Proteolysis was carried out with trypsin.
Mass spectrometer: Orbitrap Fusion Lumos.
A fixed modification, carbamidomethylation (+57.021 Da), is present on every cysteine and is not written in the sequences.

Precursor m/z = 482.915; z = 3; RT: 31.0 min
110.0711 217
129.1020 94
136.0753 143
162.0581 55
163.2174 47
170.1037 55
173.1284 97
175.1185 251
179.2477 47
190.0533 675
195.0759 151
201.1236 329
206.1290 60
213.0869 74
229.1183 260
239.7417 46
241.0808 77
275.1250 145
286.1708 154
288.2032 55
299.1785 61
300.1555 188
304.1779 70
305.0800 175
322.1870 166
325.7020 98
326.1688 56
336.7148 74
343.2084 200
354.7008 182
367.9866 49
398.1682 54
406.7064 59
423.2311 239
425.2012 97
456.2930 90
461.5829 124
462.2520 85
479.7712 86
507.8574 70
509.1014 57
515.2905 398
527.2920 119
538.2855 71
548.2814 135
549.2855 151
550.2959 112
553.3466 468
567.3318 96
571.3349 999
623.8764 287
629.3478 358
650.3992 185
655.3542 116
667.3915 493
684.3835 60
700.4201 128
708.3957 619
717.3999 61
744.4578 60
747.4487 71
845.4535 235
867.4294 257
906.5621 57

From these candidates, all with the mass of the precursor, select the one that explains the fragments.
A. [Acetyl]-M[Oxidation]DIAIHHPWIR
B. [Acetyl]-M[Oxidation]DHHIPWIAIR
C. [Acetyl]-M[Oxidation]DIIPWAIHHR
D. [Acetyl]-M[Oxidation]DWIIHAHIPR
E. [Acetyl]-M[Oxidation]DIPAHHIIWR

A, namely [Acetyl]-M[Oxidation]DIAIHHPWIR. The counts of b and y ions that match are 13 for A, 5 for B, 5 for C, 4 for D and 5 for E.

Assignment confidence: 0.99
Fragment ions:
* 110.0711 = imm. H
* 162.0581 = a1
* 175.1185 = y1
* 190.0533 = b1
* 201.1236 = int. DI-CO
* 229.1183 = int. DI
* 241.0808 = b2-CH4SO
* 275.1250 = int. HH
* 286.1708 = y4^2
* 288.2032 = y2
* 300.1555 = int. DIA
* 305.0800 = b2
* 322.1870 = int. AIH
* 354.7008 = y5^2
* 423.2311 = y6^2
* 425.2012 = b4-CH4SO
* 461.5829 = precursor-CH4SO^3
* 479.7712 = y7^2
* 515.2905 = y8^2
* 538.2855 = b5-CH4SO
* 571.3349 = y4
* 629.3478 = y10^2
* 708.3957 = y5
* 845.4535 = y6